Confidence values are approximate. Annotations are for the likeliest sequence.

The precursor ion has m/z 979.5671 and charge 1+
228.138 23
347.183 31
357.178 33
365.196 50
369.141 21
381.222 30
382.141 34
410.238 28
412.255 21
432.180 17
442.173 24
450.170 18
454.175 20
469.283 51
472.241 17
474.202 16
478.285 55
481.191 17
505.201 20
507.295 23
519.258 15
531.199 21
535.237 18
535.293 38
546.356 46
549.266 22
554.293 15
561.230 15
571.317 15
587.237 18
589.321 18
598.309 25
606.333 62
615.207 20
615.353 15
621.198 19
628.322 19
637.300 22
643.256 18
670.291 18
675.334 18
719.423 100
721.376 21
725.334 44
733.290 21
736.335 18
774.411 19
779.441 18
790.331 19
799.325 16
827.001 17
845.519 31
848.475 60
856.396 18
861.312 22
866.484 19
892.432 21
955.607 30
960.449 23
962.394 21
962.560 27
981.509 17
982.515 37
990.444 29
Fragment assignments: 615.353 y6, 365.196 b3, 478.285 b4, 535.293 b5, 606.333 b6, 719.423 b7, 848.475 b8, 589.321 b6-NH3, 962.560 precursor-NH3
Top candidate: HINIGALEL
Estimated confidence: 99%
Theoretical neutral mass: 978.5498 Da | Error: +10.2 ppm | Backbone bonds with an ion: 6 of 8 | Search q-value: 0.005 | Taxon: Homo sapiens

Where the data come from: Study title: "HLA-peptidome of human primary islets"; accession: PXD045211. Taxon: Homo sapiens. The sample: material: pancreatic islets; clinical group: non-diabetic donor; treatment: none (untreated); extract: HLA class I-bound peptides (W6/32 immunoprecipitation). There was no protease digestion in this experiment. The mass spectrometer used for acquisition was timsTOF SCP.